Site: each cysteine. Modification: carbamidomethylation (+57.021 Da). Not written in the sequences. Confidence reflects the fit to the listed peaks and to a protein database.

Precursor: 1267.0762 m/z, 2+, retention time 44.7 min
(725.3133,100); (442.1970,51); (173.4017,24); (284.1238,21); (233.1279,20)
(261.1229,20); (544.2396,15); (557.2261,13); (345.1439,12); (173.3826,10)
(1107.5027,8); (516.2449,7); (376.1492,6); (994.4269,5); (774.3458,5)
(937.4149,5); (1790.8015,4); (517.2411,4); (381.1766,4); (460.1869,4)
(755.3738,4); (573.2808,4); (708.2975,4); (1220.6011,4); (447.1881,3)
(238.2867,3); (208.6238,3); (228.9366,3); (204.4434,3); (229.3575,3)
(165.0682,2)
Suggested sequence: AIMDAASGGYGLIDGTDTVPADPYY
Conf.: 90%
Also possible: -
Elemental formula: C112H165N25O40S
Calculated monoisotopic mass: 2532.1366 Da
Mass error: +0.5 ppm
Share of listed intensity explained: 81%
Bonds covered: 10 of 24
Source protein: Heme-binding protein A (hbpA, A0A0D8FTQ9)
Taxon: Ferrimicrobium acidiphilum
Residues the ladder does not order: A1-A6, S7-G9, D14-V19, P20-A21
What each peak is:
725.3133  y6
442.1970  y3
284.1238  int(PAD)
233.1279  int(PY-CO)
261.1229  int(PY)
544.2396  int(PADPY)
557.2261  y4
345.1439  y2
1107.5027  b12
376.1492  int(DPY)
994.4269  b11
774.3458  b9
937.4149  b10
1790.8015  b19-H2O
381.1766  int(PADP)
573.2808  b6
1220.6011  b13
447.1881  int(ADPY)

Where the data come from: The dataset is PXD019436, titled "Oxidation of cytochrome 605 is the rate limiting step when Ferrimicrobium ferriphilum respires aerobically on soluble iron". The sample analysed here came from Ferrimicrobium acidiphilum DSM 19497. Conditions of this sample: run type: fraction series; strain: DSM 19497; material: cells; fraction: basic reverse phase fraction 09. Digestion protease: trypsin. Which instrument and fragmentation? Orbitrap Fusion and HCD.